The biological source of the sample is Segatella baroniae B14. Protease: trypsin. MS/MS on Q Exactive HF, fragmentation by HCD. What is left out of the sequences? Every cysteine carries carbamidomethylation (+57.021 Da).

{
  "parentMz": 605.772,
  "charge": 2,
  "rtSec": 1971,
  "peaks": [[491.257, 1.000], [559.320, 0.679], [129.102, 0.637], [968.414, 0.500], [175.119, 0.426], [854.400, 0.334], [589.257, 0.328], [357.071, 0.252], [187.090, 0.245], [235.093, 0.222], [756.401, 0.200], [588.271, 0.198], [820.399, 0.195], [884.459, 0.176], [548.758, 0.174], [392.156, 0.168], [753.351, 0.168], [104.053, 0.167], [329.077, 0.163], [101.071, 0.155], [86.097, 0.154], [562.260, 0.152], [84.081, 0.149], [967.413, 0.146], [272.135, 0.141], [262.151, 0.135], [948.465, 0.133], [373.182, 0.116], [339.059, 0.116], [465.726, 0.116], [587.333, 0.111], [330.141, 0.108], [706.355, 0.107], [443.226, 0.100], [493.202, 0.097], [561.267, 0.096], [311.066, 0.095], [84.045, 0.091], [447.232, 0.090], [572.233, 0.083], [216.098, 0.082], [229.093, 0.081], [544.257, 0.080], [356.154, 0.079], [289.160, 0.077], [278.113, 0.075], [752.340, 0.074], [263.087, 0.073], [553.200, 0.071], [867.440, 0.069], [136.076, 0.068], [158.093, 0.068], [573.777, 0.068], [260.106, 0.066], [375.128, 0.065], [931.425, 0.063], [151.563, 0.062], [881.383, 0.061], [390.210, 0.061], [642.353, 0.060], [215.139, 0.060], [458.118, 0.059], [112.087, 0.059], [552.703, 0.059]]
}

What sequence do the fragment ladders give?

The 2+ precursor at m/z 605.772 corresponds to a neutral mass of 1209.529 Da.

The y ladder begins at 19.018 (water plus a proton) and is read from the C-terminus:
y1 175.119: +156.101 = R
y2 262.151: +87.032 = S
y(n) 559.320: +297.169 = an unread stretch
y(n) 706.355: +147.035 = M(+15.99)
y(n) 820.399: +114.044 = N
y(n) 948.465: +128.066 = Q
Spacing between the final y ion and MH+: 262.07 = maybe D + M(+15.99), or M + M; order not shown

Partial sequence: {262.07}QNM(ox){297.169}SR.

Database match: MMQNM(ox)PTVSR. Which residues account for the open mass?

MM weighs 262.081, for the gap of 262.07.
PTV weighs 297.169, for the gap of 297.169.
Calculated mass 1209.530 Da; observed 1209.529 Da.

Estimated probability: 0.99
Matched peaks:
- 559.320: y5
- 175.119: y1
- 235.093: a2
- 756.401: y7-CH4SO
- 820.399: y7
- 884.459: y8-CH4SO
- 104.053: immonium M
- 101.071: immonium Q
- 262.151: y2
- 948.465: y8
- 465.726: y8-H2O(2+)
- 706.355: y6
- 84.045: immonium Q-NH3
- 263.087: b2
- 158.093: y1-NH3
- 573.777: p-CH4SO(2+)
- 931.425: y8-NH3
- 642.353: y6-CH4SO
- 112.087: immonium R-NH3